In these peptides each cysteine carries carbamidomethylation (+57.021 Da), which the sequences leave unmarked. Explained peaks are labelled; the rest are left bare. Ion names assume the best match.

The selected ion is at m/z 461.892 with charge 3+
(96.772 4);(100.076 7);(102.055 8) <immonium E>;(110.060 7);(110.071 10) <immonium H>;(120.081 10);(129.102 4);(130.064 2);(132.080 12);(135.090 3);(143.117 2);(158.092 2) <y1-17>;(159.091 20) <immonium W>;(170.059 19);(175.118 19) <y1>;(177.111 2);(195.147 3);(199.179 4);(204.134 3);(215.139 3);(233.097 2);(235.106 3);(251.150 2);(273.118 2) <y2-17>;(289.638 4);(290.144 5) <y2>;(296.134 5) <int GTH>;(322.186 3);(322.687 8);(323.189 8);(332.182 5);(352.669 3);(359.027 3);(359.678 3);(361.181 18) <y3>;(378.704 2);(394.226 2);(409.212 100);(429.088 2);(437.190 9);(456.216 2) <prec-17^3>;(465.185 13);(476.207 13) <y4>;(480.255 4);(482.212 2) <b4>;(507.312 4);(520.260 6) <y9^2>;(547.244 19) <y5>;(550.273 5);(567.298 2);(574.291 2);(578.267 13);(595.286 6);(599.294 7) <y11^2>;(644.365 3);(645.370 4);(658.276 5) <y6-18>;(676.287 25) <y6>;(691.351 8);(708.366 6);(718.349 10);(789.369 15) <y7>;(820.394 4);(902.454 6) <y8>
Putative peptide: WGTHLIEADADR
P(correct): 0.99
Lower-ranked matches: none in contention
PTMs: none; Molecular formula: C60H90N18O20; Explained intensity: 37%; Bond coverage: 10 of 11; Order not fixed by the main ion series: G2-T3

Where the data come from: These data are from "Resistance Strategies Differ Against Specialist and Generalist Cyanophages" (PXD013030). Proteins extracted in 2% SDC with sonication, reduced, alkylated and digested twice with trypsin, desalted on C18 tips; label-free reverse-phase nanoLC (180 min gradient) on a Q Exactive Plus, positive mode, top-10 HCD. Recorded for this sample: organism: Synechococcus; treatment: cyanophage infection. Protease: trypsin. Ions fragmented via HCD.